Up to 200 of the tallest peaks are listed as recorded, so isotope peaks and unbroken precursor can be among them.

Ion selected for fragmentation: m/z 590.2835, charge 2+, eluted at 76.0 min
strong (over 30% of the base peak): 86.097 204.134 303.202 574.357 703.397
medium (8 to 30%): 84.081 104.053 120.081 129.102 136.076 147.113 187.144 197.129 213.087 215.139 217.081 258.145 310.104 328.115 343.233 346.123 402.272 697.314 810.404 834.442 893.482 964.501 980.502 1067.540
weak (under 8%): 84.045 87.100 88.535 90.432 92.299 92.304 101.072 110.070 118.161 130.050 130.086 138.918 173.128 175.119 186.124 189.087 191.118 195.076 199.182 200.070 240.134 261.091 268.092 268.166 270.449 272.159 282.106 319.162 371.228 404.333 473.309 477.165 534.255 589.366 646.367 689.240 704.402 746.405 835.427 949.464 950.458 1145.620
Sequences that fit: {"[+42.0106]-STDMETAVVGK": 0.99}
Modified residues: acetylation on the N-terminus
Formula: C48H82N12O20S
Calculated monoisotopic mass: 1178.5489 Da
Error: +3.0 ppm
Matched intensity: 42%
Taxon: Mus musculus
Precursor neutral mass: 1178.552 Da
Assigned peaks: 147.113: y1 | 204.134: y2 | 303.202: y3 | 402.272: y4 | 473.309: y5 | 574.357: y6 | 703.397: y7 | 834.442: y8 | 949.464: y9 | 130.050: b1 | 346.123: b3 | 477.165: b4 | 129.102: y1-H2O | 130.086: y1-NH3 | 186.124: y2-H2O | 213.087: b2-H2O | 328.115: b3-H2O | 689.240: b6-H2O | 272.159: internal TAV | 371.228: internal TAVV | 84.045: imm E-H2O | 84.081: imm K-NH3 | 104.053: imm M | 704.402: y7 isotope

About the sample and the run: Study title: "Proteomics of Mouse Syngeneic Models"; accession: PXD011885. This one is from Mus musculus. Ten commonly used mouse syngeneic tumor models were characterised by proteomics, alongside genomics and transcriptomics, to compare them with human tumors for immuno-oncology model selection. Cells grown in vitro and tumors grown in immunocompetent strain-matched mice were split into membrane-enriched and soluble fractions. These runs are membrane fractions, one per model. Sample conditions: strain: CT26; tumor type: colorectal cancer; extract: membrane-enriched fraction. The sample was digested using trypsin. Fragmentation: HCD; instrument: Q Exactive.